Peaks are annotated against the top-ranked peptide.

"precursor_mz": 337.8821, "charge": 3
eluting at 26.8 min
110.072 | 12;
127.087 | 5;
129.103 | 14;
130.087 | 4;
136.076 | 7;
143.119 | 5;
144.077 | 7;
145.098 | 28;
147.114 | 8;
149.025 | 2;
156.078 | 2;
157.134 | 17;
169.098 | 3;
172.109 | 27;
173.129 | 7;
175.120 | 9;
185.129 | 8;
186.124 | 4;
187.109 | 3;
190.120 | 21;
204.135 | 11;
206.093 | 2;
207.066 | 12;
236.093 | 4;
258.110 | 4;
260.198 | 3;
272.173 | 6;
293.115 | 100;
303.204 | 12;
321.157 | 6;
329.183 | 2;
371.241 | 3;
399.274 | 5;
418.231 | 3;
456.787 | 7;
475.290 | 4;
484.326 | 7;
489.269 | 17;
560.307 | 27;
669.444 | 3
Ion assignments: 175.120 is y1 | 186.124 is y3^2+ | 187.109 is a2 | 272.173 is y2 | 371.241 is y3 | 399.274 is y6^2+ | 456.787 is y7^2+ | 484.326 is y4 | 669.444 is y5
Candidate: VDKK(+57.02)IVPR
Assignment confidence: very weak, 35%

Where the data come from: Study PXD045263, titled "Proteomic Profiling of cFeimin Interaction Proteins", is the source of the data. Organism(s): Homo sapiens. Recorded for this sample: strain: HSkMC; material: skeletal muscle cells; genotype: overexpression of Flag-tagged cFeimin; treatment: adenoviral infection; bait Flag-cFeimin; time: 48 h differentiation; extract: anti-Flag (DYKDDDK) agarose pull-down; fraction: gel region 50-75 kDa. Peptides were generated by digestion with trypsin. The mass spectrometer used was Orbitrap Fusion, with HCD as the fragmentation method.